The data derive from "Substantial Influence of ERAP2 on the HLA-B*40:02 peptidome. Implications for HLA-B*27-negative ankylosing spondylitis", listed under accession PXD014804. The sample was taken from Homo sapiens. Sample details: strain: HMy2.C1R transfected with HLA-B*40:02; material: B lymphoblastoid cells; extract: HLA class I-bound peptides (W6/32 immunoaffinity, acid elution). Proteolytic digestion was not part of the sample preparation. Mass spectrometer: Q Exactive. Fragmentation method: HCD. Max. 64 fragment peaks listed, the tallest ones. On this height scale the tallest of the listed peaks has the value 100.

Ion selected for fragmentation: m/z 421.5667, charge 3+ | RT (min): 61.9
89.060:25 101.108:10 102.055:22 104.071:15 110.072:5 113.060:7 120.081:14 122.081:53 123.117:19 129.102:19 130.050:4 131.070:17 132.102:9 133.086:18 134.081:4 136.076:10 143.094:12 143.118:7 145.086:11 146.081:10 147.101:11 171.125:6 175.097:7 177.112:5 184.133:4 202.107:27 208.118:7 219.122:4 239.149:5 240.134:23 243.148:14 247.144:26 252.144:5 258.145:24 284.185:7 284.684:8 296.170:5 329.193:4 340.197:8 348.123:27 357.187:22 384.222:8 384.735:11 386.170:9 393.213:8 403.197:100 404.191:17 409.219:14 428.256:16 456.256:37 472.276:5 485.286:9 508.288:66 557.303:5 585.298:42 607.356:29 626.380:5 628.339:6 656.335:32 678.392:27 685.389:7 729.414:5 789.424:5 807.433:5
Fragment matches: 102.06 E immonium; 120.08 F immonium; 329.19 a3; 357.19 b3; 409.22 y3; 456.26 b4; 508.29 y4; 557.30 a5; 585.30 b5; 607.36 y5; 628.34 a6; 656.34 b6; 678.39 y6; 789.42 y7-H2O; 807.43 y7
Call: REAVEAVVRSF
Estimated probability: 0.99
Chemical formula: C55H91N17O17 | Monoisotopic mass: 1261.6779 Da | Share of listed intensity explained: 33% | Backbone bonds with an ion: 6 of 10 | From protein: LIX1-like protein (LIX1L, Q8IVB5) | Residues: 78-88 | Measured neutral mass: 1261.678 Da | Order taken from the database: R1-A3, R9-F11